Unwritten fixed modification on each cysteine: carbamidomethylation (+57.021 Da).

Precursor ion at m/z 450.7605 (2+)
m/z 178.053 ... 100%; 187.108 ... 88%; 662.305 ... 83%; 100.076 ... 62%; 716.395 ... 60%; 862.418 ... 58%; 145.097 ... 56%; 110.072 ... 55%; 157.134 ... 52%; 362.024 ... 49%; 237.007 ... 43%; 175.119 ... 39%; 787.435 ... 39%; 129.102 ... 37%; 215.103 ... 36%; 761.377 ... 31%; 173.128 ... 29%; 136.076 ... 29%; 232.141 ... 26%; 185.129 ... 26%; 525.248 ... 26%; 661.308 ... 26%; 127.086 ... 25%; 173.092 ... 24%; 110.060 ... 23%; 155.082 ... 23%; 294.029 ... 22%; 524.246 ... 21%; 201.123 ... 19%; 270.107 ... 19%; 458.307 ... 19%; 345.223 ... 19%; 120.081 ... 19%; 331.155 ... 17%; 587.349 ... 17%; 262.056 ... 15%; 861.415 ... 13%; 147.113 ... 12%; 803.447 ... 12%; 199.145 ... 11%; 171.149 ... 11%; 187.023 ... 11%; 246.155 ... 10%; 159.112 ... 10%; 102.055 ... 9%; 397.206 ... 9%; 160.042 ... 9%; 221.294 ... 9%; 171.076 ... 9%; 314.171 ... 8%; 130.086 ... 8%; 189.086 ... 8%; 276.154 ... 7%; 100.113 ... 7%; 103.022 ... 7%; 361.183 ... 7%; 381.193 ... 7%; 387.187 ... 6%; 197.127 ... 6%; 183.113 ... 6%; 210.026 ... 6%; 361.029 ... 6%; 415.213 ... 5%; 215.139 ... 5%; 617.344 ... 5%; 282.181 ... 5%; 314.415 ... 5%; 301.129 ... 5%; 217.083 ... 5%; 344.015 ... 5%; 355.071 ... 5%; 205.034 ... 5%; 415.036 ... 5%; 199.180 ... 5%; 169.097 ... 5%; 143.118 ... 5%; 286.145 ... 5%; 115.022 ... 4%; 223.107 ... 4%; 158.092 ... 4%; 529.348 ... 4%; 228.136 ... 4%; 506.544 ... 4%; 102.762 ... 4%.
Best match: LAEEIVAR
Confidence: very strong
Other contenders: -
Modifications: none | Formula: C39H69N11O13 | Monoisotopic mass: 899.5076 Da | Precursor mass error: -1.3 ppm | Backbone bonds with an ion: 7 of 7 | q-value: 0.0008 | Observed mass: 899.506 Da
Fragment matches: 175.119 is y1; 246.155 is y2; 345.223 is y3; 458.307 is y4; 587.349 is y5; 716.395 is y6; 787.435 is y7; 185.129 is b2; 314.171 is b3; 158.092 is y1-NH3; 157.134 is a2; 102.055 is E immonium

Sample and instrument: Digestion was done with trypsin. Note that the instrument was Orbitrap Fusion. Multiply charged fragments may be listed at their singly charged m/z, since the data were charge-deconvoluted.